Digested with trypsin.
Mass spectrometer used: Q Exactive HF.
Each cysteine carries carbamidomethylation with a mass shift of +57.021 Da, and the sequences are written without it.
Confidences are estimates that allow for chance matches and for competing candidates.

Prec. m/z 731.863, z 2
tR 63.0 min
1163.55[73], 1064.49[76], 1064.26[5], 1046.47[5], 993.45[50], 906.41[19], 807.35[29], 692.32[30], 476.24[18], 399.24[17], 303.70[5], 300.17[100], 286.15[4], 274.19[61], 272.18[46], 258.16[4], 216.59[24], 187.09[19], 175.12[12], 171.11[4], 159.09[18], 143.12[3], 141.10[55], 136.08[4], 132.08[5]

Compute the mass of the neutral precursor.
The calculation (m/z − 1.00728) × 2 returns 1461.711 Da.

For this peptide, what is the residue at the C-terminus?
It is arginine (R).

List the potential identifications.
LWVASVDTDSDVR
Confidence in the match: very strong, 99%

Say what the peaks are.
143.12 is int VA-CO; 159.09 is Imm-W; 171.11 is int VA; 175.12 is y1; 258.16 is int WV-CO; 272.18 is a2; 274.19 is y2; 286.15 is int WV; 300.17 is b2; 399.24 is b3; 476.24 is y4; 692.32 is y6; 807.35 is y7; 906.41 is y8; 993.45 is y9; 1046.47 is y10-H2O; 1064.49 is y10; 1163.55 is y11